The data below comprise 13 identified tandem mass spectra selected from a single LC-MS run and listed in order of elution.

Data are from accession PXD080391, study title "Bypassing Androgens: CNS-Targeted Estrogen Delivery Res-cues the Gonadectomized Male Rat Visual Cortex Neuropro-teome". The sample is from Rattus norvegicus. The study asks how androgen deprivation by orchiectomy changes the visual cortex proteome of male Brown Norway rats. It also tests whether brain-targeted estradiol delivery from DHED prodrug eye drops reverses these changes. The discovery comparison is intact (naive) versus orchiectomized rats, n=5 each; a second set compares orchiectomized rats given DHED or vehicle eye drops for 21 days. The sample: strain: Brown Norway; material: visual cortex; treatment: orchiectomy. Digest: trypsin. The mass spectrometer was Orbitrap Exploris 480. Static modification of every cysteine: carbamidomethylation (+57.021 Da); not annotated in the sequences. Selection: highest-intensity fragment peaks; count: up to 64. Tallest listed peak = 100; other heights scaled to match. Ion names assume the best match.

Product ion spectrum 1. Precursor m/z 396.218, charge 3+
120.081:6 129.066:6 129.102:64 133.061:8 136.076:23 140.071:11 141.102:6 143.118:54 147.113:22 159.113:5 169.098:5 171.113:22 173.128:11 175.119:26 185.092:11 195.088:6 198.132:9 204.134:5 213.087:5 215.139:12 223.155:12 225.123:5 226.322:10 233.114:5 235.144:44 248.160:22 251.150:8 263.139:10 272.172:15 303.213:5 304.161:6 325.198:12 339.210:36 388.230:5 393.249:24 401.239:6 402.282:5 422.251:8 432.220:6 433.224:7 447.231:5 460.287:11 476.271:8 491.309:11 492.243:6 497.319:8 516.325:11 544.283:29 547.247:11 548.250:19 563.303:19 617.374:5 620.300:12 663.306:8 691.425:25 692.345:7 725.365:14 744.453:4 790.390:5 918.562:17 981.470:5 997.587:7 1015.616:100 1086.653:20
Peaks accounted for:
147.113  y1
303.213  y2
402.282  y3
516.325  y4
617.374  y5
251.150  b2
129.102  y1-H2O
223.155  a2
Top hit: HIMSTTNVRK
How sure: 90%
PTMs: none | Molecular formula: C49H87N17O15S | Calculated monoisotopic mass: 1185.6288 Da | Matched intensity: 14% | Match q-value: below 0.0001 | Species: Rattus norvegicus

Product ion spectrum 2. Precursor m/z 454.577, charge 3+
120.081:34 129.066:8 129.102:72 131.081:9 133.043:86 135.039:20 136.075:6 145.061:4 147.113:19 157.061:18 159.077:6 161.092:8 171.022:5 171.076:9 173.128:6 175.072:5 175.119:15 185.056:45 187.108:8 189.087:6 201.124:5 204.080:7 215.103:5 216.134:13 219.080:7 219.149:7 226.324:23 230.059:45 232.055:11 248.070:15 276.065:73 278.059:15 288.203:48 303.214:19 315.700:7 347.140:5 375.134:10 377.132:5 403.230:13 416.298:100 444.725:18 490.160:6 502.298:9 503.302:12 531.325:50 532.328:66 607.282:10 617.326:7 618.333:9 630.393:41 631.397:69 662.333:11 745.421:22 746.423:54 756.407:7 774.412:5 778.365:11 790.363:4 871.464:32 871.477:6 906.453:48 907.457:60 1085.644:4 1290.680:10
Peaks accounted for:
147.113  y1
774.412  y7
871.464  y8
617.326  y11++
1290.680  y12
129.066  b2
129.102  y1-H2O
216.134  y2-H2O
756.407  y7-H2O
120.081  immonium F
Top hit: AGFSKPEASRPSK
How sure: 90%
PTMs: none | Molecular formula: C59H96N18O19 | Calculated monoisotopic mass: 1360.7099 Da | Matched intensity: 15% | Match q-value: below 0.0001 | Species: Rattus norvegicus
Probable co-eluting peptide: CDVDIRK [z=2] - b2 276.065, y2 303.214, b3 375.134, y3 416.298, b4 490.160, y4 531.325, y5 630.393, y6 745.421

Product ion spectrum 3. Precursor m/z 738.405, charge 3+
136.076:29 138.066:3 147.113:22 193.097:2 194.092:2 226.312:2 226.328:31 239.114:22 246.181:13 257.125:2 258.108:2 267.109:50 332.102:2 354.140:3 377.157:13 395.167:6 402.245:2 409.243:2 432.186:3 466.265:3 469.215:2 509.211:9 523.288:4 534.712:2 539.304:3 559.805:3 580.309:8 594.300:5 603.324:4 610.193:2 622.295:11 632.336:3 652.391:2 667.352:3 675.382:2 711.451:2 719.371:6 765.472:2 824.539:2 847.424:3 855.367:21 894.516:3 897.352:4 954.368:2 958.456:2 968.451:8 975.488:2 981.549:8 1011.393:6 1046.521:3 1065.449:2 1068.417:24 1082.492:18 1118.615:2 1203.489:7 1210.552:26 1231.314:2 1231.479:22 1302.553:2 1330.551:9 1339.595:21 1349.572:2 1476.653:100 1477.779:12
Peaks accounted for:
147.113  y1
632.336  y6
719.371  y7
847.424  y8
975.488  y9
1046.521  y10
711.451  b7
824.539  b8
958.456  y9-NH3
675.382  b13-NH3++
Top hit: KKAAAQLLQSQAQQSGAQQTK
How sure: 90%
PTMs: none | Molecular formula: C92H161N31O32 | Calculated monoisotopic mass: 2212.1924 Da | Matched intensity: 8% | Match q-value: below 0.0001 | Species: Rattus norvegicus
Probable co-eluting peptide: HEQNIDCGGGYVK [z=2] - y2 246.181, b2 267.109, b3 395.167, y3 409.243, y4 466.265, b4 509.211, y5 523.288, y6 580.309, b5 622.295, y8 855.367, b7 897.352, b8 954.368, y9 968.451, b9 1011.393, b10 1068.417, y10 1082.492, y11 1210.552, b11 1231.479, b12 1330.551, y12 1339.595

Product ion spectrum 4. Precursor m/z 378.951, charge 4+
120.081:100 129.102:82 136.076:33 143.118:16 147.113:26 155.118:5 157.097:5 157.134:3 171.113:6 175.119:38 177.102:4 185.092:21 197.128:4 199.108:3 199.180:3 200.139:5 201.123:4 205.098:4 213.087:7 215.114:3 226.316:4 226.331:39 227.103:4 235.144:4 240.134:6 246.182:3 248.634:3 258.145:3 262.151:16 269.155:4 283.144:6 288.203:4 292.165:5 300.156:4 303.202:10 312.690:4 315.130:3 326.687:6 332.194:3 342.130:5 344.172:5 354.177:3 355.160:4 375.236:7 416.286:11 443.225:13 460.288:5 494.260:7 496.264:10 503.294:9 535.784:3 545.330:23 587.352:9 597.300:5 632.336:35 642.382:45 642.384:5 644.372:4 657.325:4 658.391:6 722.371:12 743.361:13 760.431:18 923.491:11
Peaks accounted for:
175.119  y1
262.151  y2
375.236  y3
503.294  y4
632.336  y5
760.431  y6
923.491  y7
535.784  y8++
443.225  b4
240.134  b2-NH3
120.081  b2-H2O++
354.177  b3-H2O
355.160  b3-NH3
315.130  internal-QDA
136.076  immonium Y
Top hit: KQDAFYKEQLSR
How sure: 99%
PTMs: none | Molecular formula: C67H105N19O21 | Calculated monoisotopic mass: 1511.7732 Da | Matched intensity: 39% | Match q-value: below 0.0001

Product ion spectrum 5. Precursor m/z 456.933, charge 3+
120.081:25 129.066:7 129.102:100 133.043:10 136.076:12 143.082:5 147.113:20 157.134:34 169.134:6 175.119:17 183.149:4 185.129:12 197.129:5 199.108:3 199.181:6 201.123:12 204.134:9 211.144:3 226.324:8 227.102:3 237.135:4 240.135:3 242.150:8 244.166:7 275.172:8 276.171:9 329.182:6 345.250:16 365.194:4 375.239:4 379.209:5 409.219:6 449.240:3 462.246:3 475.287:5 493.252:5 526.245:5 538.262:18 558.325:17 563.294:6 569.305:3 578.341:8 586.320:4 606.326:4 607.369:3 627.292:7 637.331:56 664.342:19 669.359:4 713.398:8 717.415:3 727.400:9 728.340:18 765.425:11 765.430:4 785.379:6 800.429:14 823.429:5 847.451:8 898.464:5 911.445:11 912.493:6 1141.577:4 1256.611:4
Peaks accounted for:
147.113  y1
558.325  y5
242.150  b2
329.182  b3
129.102  y1-H2O
201.123  y2-NH3
669.359  y6-NH3
Top hit: LQSLQLQPDKAK
How sure: 90%
PTMs: none | Molecular formula: C60H105N17O19 | Calculated monoisotopic mass: 1367.7773 Da | Matched intensity: 25% | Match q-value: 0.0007

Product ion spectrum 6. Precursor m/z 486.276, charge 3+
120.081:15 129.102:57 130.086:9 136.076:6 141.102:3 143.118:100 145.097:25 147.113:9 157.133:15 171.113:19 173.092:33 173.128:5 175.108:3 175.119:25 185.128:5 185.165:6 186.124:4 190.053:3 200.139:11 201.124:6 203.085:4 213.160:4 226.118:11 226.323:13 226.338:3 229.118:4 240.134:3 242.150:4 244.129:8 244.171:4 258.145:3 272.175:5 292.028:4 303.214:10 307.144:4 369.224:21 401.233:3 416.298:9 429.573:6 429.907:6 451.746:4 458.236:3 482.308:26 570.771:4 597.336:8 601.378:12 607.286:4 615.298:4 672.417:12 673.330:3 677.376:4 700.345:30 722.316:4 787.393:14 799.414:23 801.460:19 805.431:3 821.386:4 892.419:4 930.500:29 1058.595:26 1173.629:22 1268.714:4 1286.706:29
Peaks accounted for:
175.119  y1
303.214  y2
416.298  y3
244.171  y4++
601.378  y5
672.417  y6
801.460  y7
401.233  y7++
930.500  y8
1058.595  y9
1173.629  y10
1286.706  y11
429.573  y11+++
171.113  b2
200.139  y3-NH3++
143.118  a2
157.133  internal-AI-CO
185.128  internal-AI
201.124  internal-LD-CO
229.118  internal-LD
240.134  internal-KE-H2O
244.129  internal-DK
258.145  internal-KE
429.907  y11+++ M+1
Top hit: GILDKEEANAIKR
How sure: 99%
PTMs: none | Molecular formula: C62H109N19O21 | Calculated monoisotopic mass: 1455.8045 Da | Matched intensity: 49% | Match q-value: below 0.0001 | Species: Rattus norvegicus
Probable co-eluting peptide: NLSTFAVDGKDCK [z=3] - y1 147.113, y2 307.144, y5 607.286, y6 722.316, y7 821.386, y8 892.419

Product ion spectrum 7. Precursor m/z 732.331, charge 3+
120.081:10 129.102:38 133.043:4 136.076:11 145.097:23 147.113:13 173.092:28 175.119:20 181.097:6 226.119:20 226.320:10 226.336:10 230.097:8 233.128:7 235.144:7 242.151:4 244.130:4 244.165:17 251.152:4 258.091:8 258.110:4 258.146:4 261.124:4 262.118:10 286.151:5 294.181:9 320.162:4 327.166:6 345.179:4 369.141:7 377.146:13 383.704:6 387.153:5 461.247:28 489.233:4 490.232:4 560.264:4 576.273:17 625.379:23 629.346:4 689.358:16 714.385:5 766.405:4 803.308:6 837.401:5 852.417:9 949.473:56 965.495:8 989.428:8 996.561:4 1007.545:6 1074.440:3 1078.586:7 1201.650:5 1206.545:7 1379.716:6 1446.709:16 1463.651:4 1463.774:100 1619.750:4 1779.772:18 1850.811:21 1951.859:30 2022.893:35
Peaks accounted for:
175.119  y1
461.247  y4
576.273  y5
689.358  y6
852.417  y7
949.473  y8
1463.651  y12
1619.750  y13
1779.772  y14
1850.811  y15
1951.859  y16
2022.893  y17
173.092  b2
244.130  b3
345.179  b4
989.428  b9
286.151  y2-NH3
226.119  b3-H2O
327.166  b4-H2O
145.097  a2
230.097  internal-PC-CO
233.128  internal-PY-CO
258.091  internal-PC
261.124  internal-PY
489.233  internal-PYID
133.043  immonium C(cam)
136.076  immonium Y
Top hit: ATATACRPCPCPYIDASQR
How sure: 99%
PTMs: only the fixed ones | Molecular formula: C89H143N29O30S3 | Calculated monoisotopic mass: 2193.9718 Da | Matched intensity: 50% | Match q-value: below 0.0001 | Species: Rattus norvegicus

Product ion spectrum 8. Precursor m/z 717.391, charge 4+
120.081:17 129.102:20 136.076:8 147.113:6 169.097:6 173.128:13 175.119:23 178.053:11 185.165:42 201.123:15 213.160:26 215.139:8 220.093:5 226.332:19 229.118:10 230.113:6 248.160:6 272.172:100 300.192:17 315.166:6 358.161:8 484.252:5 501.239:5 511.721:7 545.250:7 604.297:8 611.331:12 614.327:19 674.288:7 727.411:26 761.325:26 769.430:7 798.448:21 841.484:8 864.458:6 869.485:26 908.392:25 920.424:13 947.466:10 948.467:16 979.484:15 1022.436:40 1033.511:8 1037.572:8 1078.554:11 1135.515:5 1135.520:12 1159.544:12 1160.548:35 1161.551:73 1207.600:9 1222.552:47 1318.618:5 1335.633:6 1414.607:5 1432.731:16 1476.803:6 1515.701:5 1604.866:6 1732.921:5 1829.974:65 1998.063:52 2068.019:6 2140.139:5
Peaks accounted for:
175.119  y1
1476.803  y14
1604.866  y15
1732.921  y16
1829.974  y17
1998.063  y19
2140.139  y21
501.239  b5
614.327  b6
727.411  b7
798.448  b8
869.485  b9
1037.572  b11
841.484  a9
Top hit: RGAESILAAPAPQQHQERPGAVAIGSVR
How sure: 90%
PTMs: none | Molecular formula: C122H204N42O38 | Calculated monoisotopic mass: 2865.5322 Da | Matched intensity: 25% | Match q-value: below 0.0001

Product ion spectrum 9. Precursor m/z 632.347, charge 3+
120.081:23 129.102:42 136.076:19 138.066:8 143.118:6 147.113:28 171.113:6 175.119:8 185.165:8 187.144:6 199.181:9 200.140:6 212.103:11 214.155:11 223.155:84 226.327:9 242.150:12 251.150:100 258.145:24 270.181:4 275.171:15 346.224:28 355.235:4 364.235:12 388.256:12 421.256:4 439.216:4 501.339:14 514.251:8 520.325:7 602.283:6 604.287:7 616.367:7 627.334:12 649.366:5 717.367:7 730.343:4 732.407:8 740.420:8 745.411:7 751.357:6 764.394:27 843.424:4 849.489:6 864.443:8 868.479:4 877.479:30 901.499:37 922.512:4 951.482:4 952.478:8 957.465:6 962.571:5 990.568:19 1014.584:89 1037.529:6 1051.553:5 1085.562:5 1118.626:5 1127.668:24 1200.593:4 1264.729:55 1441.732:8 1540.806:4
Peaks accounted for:
147.113  y1
439.216  y3
602.283  y4
730.343  y5
843.424  y6
957.465  y7
1085.562  y8
1200.593  y9
1441.732  y12
1540.806  y13
242.150  b2
355.235  b3
129.102  y1-H2O
258.145  y2-H2O
214.155  a2
136.076  immonium Y
Top hit: QLLVGLADKNIQYYEK
How sure: 90%
PTMs: none | Molecular formula: C87H139N21O26 | Calculated monoisotopic mass: 1894.0200 Da | Matched intensity: 19% | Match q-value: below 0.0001 | Species: Rattus norvegicus
Probable co-eluting peptide: HLLGVEDLLQK [z=2] - b2 251.150, y2 275.171, b3 364.235, y3 388.256, b4 421.256, y4 501.339, b5 520.325, y5 616.367, b6 649.366, y6 745.411, b7 764.394, b8 877.479, y8 901.499, b9 990.568, y9 1014.584, b10 1118.626, y10 1127.668

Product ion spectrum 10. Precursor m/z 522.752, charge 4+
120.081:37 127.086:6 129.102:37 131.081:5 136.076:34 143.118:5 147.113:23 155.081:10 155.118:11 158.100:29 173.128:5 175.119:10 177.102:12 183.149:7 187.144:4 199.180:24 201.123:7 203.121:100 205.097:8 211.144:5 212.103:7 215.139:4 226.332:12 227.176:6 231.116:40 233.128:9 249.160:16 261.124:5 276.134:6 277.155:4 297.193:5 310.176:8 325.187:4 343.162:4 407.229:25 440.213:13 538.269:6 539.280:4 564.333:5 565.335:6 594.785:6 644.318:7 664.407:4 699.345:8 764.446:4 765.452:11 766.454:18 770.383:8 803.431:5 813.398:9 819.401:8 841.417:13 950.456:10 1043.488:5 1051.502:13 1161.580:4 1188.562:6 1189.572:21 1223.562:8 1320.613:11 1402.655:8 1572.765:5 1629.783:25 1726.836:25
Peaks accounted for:
147.113  y1
310.176  y2
407.229  y3
538.269  y4
813.398  y6
950.456  y7
1051.502  y8
1188.562  y9
594.785  y9++
644.318  y10++
1402.655  y11
1572.765  y13
1629.783  y14
1726.836  y15
231.116  b2
129.102  y1-H2O
261.124  y4-NH3++
203.121  a2
127.086  internal-PG-CO
155.081  internal-PG
212.103  internal-PGG
276.134  internal-FQ
325.187  internal-PGGI
343.162  internal-GGID
440.213  internal-PGGID
539.280  internal-PGGIDV
120.081  immonium F
136.076  immonium Y
Top hit: MVMPGGIDVHTHFQMPYK
How sure: 99%
PTMs: none | Molecular formula: C94H142N24O24S3 | Calculated monoisotopic mass: 2086.9791 Da | Matched intensity: 59% | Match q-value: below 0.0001 | Species: Rattus norvegicus

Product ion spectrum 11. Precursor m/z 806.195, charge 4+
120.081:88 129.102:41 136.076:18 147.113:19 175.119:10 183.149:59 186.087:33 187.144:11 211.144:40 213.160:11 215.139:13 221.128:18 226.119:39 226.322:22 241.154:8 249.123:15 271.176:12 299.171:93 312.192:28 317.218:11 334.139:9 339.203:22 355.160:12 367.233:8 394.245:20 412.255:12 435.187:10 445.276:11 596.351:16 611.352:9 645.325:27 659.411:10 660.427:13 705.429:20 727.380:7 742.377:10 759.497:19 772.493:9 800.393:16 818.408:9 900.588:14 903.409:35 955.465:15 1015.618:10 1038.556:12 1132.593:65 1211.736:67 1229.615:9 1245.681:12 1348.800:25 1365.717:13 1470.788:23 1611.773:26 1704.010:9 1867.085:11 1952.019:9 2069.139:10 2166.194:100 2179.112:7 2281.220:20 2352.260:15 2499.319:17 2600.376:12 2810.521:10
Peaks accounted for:
147.113  y1
317.218  y3
445.276  y4
659.411  y6
772.493  y7
900.588  y8
1015.618  y9
1211.736  y11
1348.800  y12
1704.010  y15
1867.085  y16
2069.139  y18
2166.194  y19
2281.220  y20
2352.260  y21
2499.319  y22
2600.376  y23
2810.521  y25
186.087  b2
299.171  b3
412.255  b4
129.102  y1-H2O
1132.593  y20-NH3++
394.245  b4-H2O
705.429  b7-H2O
1038.556  b10-H2O
271.176  a3
183.149  internal-LP-CO
187.144  internal-LT-CO
211.144  internal-LP
215.139  internal-LT
221.128  internal-TF-CO
249.123  internal-TF
312.192  internal-PLT
334.139  internal-FAD
435.187  internal-TFAD
645.325  internal-PLTFAD
120.081  immonium F
136.076  immonium Y
Top hit: QGLLPLTFADPSDYNKIHPVDKLTIQGLK
How sure: 99%
PTMs: none | Molecular formula: C148H237N37O43 | Calculated monoisotopic mass: 3220.7496 Da | Matched intensity: 73% | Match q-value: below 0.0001 | Species: Rattus norvegicus

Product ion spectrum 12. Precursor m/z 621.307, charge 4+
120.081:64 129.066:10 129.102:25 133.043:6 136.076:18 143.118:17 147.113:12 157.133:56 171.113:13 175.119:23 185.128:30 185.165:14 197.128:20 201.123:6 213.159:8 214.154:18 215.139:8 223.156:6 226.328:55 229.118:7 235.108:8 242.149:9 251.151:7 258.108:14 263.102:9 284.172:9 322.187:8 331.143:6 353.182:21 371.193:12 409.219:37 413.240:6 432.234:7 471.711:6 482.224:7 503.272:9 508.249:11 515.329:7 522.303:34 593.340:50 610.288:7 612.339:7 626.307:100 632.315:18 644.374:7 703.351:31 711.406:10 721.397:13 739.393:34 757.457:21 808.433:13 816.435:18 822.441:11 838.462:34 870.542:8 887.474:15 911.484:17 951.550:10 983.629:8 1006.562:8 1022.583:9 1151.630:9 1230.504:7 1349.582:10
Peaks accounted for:
175.119  y1
322.187  y2
409.219  y3
522.303  y4
593.340  y5
721.397  y6
808.433  y7
185.128  b2
610.288  b5
157.133  a2
120.081  immonium F
133.043  immonium C(cam)
136.076  immonium Y
Top hit: ALFDYDKTKDCGFLSQALSFR
How sure: 90%
PTMs: only the fixed ones | Molecular formula: C112H168N28O34S | Calculated monoisotopic mass: 2481.1998 Da | Matched intensity: 32% | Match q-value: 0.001
Probable co-eluting peptide: QIQELVEAIVLPMNHK [z=3] - y1 147.113, b2 242.149, y2 284.172, b5 612.339, y5 626.307, b6 711.406, y6 739.393, y7 838.462, b8 911.484, y8 951.550, y9 1022.583, y10 1151.630

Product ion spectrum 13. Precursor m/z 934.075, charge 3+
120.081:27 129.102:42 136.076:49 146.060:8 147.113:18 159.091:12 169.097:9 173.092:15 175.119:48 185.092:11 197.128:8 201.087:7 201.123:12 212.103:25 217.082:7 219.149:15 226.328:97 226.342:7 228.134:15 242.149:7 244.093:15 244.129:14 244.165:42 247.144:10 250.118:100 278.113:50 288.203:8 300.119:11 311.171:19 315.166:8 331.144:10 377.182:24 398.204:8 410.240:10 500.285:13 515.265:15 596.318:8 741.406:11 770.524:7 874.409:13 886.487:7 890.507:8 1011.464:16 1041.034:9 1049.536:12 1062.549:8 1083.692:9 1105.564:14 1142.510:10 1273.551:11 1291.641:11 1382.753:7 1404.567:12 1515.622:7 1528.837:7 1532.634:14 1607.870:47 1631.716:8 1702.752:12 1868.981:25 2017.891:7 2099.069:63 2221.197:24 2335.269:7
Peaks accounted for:
147.113  y1
244.165  y2
500.285  y4
874.409  y7
1011.464  y8
1142.510  y9
1273.551  y10
1532.634  y12
1631.716  y13
1702.752  y14
2017.891  y17
278.113  b2
377.182  b3
129.102  y1-H2O
1515.622  y12-NH3
250.118  a2
136.076  immonium Y
Top hit: NYVDQYSEVAVQMMMHMQDQQPK
How sure: 99%
PTMs: none | Molecular formula: C118H182N32O39S4 | Calculated monoisotopic mass: 2799.2125 Da | Matched intensity: 36% | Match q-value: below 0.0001 | Species: Rattus norvegicus